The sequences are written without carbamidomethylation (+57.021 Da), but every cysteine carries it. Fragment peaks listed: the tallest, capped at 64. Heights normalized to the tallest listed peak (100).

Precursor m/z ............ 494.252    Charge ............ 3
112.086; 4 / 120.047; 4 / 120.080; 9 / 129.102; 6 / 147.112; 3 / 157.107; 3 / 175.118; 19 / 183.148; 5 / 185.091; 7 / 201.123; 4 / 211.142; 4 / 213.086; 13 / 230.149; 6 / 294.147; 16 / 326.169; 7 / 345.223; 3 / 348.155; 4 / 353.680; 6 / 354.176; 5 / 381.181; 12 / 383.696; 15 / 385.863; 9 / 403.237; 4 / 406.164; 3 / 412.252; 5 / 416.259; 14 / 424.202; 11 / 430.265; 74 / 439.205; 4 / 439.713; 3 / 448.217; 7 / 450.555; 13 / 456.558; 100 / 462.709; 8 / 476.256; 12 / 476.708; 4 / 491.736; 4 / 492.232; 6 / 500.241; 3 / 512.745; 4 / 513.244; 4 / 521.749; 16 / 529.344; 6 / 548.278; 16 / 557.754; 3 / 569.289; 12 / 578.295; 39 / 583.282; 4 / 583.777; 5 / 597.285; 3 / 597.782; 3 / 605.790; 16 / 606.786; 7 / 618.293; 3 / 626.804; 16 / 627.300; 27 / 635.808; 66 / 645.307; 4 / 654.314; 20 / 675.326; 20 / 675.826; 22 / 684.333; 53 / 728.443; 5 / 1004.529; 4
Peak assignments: y1 +R 175.12, y3 +GL 345.22, y4 +A 416.26, y5 +I 529.34, y7 +AQ 728.44, y8(2+) +E[Cation:Ca] 448.22, y9(2+) +F 521.75, y10(2+) +I 578.30, y10(3+) 385.86, y11(2+) +D 635.81, y12(2+) +P 684.33, y12(3+) 456.56, b2 +LP 211.14, b3 +D 326.17, y1-H2O 157.11, y8-H2O(2+) 439.21, y9-H2O(2+) 512.75, y9-NH3(2+) 513.24, y10-H2O(2+) 569.29, y11-H2O(2+) 626.80, y11-NH3(2+) 627.30, y12-H2O(2+) 675.33, y12-NH3(2+) 675.83, a2 183.15, internal PD-CO 185.09, internal PD 213.09, Imm-R-NH3 112.09, Imm-F 120.08
Assignment: LPDIFEAQIAGLR, carrying a calcium ion in place of two protons (+37.947 Da) at an undetermined site
Confidence in the match: probable
Other contenders: none close
Organism: Homo sapiens

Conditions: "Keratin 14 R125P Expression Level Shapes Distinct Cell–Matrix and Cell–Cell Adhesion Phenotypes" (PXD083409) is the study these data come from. Organism(s): Homo sapiens. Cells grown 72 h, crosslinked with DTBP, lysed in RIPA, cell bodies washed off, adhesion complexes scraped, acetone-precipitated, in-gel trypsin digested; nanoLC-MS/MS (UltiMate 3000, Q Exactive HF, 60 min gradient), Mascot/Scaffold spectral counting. enzyme=trypsin. The peptides were measured on Q Exactive HF.